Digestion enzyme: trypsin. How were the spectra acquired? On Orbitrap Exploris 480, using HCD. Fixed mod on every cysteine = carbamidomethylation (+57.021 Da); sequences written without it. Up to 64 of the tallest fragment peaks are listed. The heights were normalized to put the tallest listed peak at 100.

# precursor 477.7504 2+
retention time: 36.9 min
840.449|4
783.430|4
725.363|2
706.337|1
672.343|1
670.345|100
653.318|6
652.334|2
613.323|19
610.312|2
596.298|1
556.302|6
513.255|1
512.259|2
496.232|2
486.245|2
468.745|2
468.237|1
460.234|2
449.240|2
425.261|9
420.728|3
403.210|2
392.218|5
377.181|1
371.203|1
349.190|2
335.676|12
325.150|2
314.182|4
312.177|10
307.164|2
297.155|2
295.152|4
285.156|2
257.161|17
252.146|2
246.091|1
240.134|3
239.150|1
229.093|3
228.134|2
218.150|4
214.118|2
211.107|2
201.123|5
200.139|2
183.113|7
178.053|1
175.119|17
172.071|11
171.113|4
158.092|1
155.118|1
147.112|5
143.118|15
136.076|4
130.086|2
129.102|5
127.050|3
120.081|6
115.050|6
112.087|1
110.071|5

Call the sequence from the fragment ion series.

Since the precursor at m/z 477.7504 has charge 2+, its neutral mass is 953.486 Da.

y ladder, read from the C-terminal end, beginning with water plus a proton (19.018):
y1 175.119: +156.101 = R
y2 312.177: +137.058 = H
y3 425.261: +113.084 = L/I
y4 556.302: +131.041 = M
y5 613.323: +57.021 = G
y6 670.345: +57.022 = G
y7 783.430: +113.085 = L/I
y8 840.449: +57.019 = G
Step from the final y ion to the whole peptide (MH+): 114.04 = a mass that would fit N, or G + G

b fragments, read from the N-terminus, starting with one proton (1.007):
b(n) 115.050: +114.043 = a mass that would fit N, or G + G
b(n) 172.071: +57.021 = G
b(n) 285.156: +113.085 = L/I

Result: [gap 114.043]GLGGMLHR, incomplete where a mass is shown. I and L are not distinguished.

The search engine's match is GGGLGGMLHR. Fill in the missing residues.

Gap 114.043 -> GG (114.043)
Peptide mass: 953.487 Da (calculated).

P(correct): 0.99
Ions assigned: 175.12 (y1) | 312.18 (y2) | 425.26 (y3) | 556.30 (y4) | 613.32 (y5) | 307.16 (y5++) | 670.35 (y6) | 335.68 (y6++) | 783.43 (y7) | 392.22 (y7++) | 840.45 (y8) | 420.73 (y8++) | 449.24 (y9++) | 115.05 (b2) | 172.07 (b3) | 285.16 (b4) | 158.09 (y1-NH3) | 295.15 (y2-NH3) | 596.30 (y5-NH3) | 653.32 (y6-NH3) | 257.16 (a4) | 468.75 (prec-H2O++) | 143.12 (internal GL-CO) | 171.11 (internal GL) | 228.13 (internal GGL) | 246.09 (internal GGM) | 110.07 (Imm-H) | 112.09 (Imm-R-NH3)